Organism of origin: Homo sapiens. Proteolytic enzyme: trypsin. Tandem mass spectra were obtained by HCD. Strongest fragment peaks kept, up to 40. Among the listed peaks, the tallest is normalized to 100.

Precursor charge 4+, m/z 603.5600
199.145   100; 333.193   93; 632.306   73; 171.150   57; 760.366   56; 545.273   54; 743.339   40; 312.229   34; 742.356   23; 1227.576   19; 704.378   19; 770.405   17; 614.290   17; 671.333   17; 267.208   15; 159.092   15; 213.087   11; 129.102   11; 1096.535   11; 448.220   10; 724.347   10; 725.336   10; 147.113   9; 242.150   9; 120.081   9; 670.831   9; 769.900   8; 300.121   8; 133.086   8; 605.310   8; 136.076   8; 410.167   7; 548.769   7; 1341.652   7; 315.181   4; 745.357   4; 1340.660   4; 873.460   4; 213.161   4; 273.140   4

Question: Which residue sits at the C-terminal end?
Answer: It is lysine (K).

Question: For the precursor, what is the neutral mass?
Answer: 2410.211 Da, obtained as 4 × (m/z − 1.00728).

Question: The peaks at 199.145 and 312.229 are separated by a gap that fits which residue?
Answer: Taking the difference yields 113.084, in agreement with leucine or isoleucine (L/I), residue mass 113.084.

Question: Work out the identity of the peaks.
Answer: y1 (147.11) | y2 (333.19) | y3 (448.22) | y4 (545.27) | y4++ (273.14) | y5 (632.31) | y6 (760.37) | b2 (199.15) | b3 (312.23) | b12++ (704.38) | b13++ (769.90) | y1-H2O (129.10) | y2-H2O (315.18) | y5-H2O (614.29) | y6-H2O (742.36) | y6-NH3 (743.34) | a2 (171.15) | int(PD) (213.09) | int(VL) (213.16) | int(LQ) (242.15) | int(SPD) (300.12) | int(PMTKEH) (724.35) | W immonium (159.09)

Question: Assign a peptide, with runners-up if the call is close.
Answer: VVLPMTKEHIMQMLQSPDWK [very likely, 90%]

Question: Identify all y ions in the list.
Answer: y1, y2, y3, y4, y5 and y6.

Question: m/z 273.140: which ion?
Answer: Ion: y4++. m/z: 273.140. Corresponds to the last 4 residues (PDWK), charge 2+.

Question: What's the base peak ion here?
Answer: The peak at m/z 199.145 is b2: the first 2 residues (VV), charge 1+.